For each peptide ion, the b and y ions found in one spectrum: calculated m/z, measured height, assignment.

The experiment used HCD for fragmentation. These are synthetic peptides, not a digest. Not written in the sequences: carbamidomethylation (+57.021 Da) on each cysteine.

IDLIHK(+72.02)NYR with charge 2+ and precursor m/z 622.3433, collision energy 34
(175.119, 0.25) "y1"
(229.118, 0.33) "b2"
(338.182, 0.09) "y2"
(342.202, 0.30) "b3"
(395.204, 0.56) "y5 2+"
(451.746, 0.18) "y6 2+"
(452.225, 0.14) "y3"
(455.286, 0.01) "b4"
(508.288, 0.15) "y7 2+"
(565.801, 0.25) "y8 2+"
(592.345, 0.03) "b5"
(652.341, 0.44) "y4"
(789.400, 1.00) "y5"
(792.461, 0.03) "b6"
(902.484, 0.32) "y6"
(906.504, 0.02) "b7"
(1015.568, 0.12) "y7"
(1130.595, 0.15) "y8"

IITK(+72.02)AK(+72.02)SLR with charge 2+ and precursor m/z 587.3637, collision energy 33
(175.119, 0.12) "y1"
(227.175, 0.15) "b2"
(288.203, 0.02) "y2"
(328.223, 0.02) "b3"
(375.235, 0.10) "y3"
(423.756, 0.06) "y6 2+"
(474.280, 0.13) "y7 2+"
(528.339, 0.01) "b4"
(530.822, 0.02) "y8 2+"
(575.351, 0.14) "y4"
(646.388, 0.40) "y5"
(846.504, 0.22) "y6"
(947.552, 1.00) "y7"
(1060.636, 0.10) "y8"

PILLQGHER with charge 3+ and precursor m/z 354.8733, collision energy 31
(175.119, 0.41) "y1"
(211.144, 0.42) "b2"
(221.114, 0.26) "y3 2+"
(249.625, 0.04) "y4 2+"
(304.162, 0.15) "y2"
(313.654, 0.24) "y5 2+"
(324.228, 0.21) "b3"
(370.196, 0.48) "y6 2+"
(380.229, 0.01) "b7 2+"
(426.738, 0.49) "y7 2+"
(437.312, 0.06) "b4"
(441.220, 0.24) "y3"
(483.280, 0.19) "y8 2+"
(498.242, 0.84) "y4"
(565.371, 0.01) "b5"
(626.300, 1.00) "y5"
(739.385, 0.71) "y6"
(852.469, 0.12) "y7"

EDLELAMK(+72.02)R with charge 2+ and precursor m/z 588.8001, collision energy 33
(175.119, 1.00) "y1"
(245.077, 0.30) "b2"
(358.161, 0.09) "b3"
(375.235, 0.06) "y2"
(506.276, 0.12) "y3"
(577.313, 0.23) "y4"
(690.397, 0.23) "y5"
(819.439, 0.08) "y6"

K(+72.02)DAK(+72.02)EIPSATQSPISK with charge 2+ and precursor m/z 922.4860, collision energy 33
(147.113, 0.10) "y1"
(234.145, 0.09) "y2"
(316.150, 0.19) "b2"
(347.229, 0.30) "y3"
(387.187, 0.33) "b3"
(444.282, 0.24) "y4"
(531.314, 0.13) "y5"
(587.304, 0.17) "b4"
(716.346, 0.16) "b5"
(760.420, 0.07) "y7"
(918.489, 0.04) "y9"
(1015.542, 1.00) "y10"
(1128.626, 0.17) "y11"
(1257.668, 0.08) "y12"
(1457.785, 0.05) "y13"

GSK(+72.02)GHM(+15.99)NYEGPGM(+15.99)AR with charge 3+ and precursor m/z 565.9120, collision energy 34
(175.119, 0.36) "y1"
(274.136, 0.15) "y5 2+"
(302.647, 0.14) "y6 2+"
(400.671, 0.11) "b7 2+"
(450.213, 0.21) "y4"
(539.257, 0.11) "b5"
(547.266, 0.35) "y5"
(604.287, 1.00) "y6"
(733.330, 0.27) "y7"
(800.336, 0.13) "b7"

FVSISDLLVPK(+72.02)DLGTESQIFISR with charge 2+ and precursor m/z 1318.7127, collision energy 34
(175.119, 0.04) "y1"
(247.144, 0.07) "b2"
(262.151, 0.05) "y2"
(334.176, 0.06) "b3"
(375.235, 0.02) "y3"
(447.260, 0.02) "b4"
(522.303, 0.07) "y4"
(534.292, 0.01) "b5"
(635.388, 0.03) "y5"
(649.319, 0.05) "b6"
(762.403, 0.06) "b7"
(763.446, 0.01) "y6"
(831.938, 0.02) "y14 2+"
(850.478, 0.09) "y7"
(875.487, 0.03) "b8"
(979.521, 0.02) "y8"
(1080.568, 0.02) "y9"
(1137.590, 0.09) "y10"
(1250.674, 0.24) "y11"
(1365.701, 0.07) "y12"
(1565.817, 0.02) "y13"
(1662.870, 1.00) "y14"
(1761.938, 0.12) "y15"
(1875.022, 0.04) "y16"
(1988.106, 0.01) "y17"

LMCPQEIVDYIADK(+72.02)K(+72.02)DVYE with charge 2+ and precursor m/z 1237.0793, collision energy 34
(148.060, 0.18) "y1"
(245.132, 0.23) "b2"
(311.124, 1.00) "y2"
(502.215, 0.14) "b4"
(1115.017, 0.18) "y17 2+"

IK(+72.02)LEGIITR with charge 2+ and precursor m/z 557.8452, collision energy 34
(175.119, 0.09) "y1"
(276.167, 0.04) "y2"
(314.207, 0.31) "b2"
(389.251, 0.05) "y3"
(427.292, 0.04) "b3"
(501.303, 0.03) "y8 2+"
(502.335, 0.02) "y4"
(559.356, 0.26) "y5"
(613.356, 0.01) "b5"
(688.399, 0.38) "y6"
(801.483, 1.00) "y7"
(1001.599, 0.23) "y8"

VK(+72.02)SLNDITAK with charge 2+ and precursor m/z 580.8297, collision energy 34
(147.113, 0.19) "y1"
(218.150, 0.09) "y2"
(300.192, 0.24) "b2"
(319.198, 0.24) "y3"
(387.224, 0.08) "b3"
(432.282, 0.12) "y4"
(531.295, 0.14) "y9 2+"
(547.309, 0.05) "y5"
(661.352, 0.16) "y6"
(729.378, 0.03) "b6"
(774.436, 0.15) "y7"
(861.468, 1.00) "y8"
(943.509, 0.03) "b8"
(1061.584, 0.15) "y9"

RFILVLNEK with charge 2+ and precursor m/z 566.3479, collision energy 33
(147.113, 0.70) "y1"
(276.155, 0.30) "y2"
(390.198, 0.18) "y3"
(417.261, 0.11) "b3"
(503.282, 0.22) "y4"
(530.345, 0.33) "b4"
(629.413, 1.00) "b5"
(742.497, 0.73) "b6"
(856.540, 0.55) "b7"
(985.583, 0.34) "b8"

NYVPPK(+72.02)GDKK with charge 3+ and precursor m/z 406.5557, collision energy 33
(147.113, 0.42) "y1"
(275.208, 0.57) "y2"
(278.114, 0.13) "b2"
(372.716, 0.36) "y6 2+"
(377.182, 0.04) "b3"
(421.243, 1.00) "y7 2+"
(447.256, 0.18) "y4"
(647.372, 0.13) "y5"
(744.425, 0.68) "y6"
(841.478, 0.31) "y7"

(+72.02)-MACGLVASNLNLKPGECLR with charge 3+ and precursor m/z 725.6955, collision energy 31
(175.119, 1.00) "y1"
(288.203, 0.34) "y2"
(435.137, 0.04) "b3"
(486.768, 0.01) "y8 2+"
(634.298, 0.11) "y5"
(657.353, 0.04) "y11 2+"
(700.869, 0.09) "y12 2+"
(704.311, 0.07) "b6"
(736.388, 0.06) "y13 2+"
(775.348, 0.03) "b7"
(864.426, 0.06) "b16 2+"
(870.975, 0.47) "y16 2+"
(976.423, 0.04) "b9"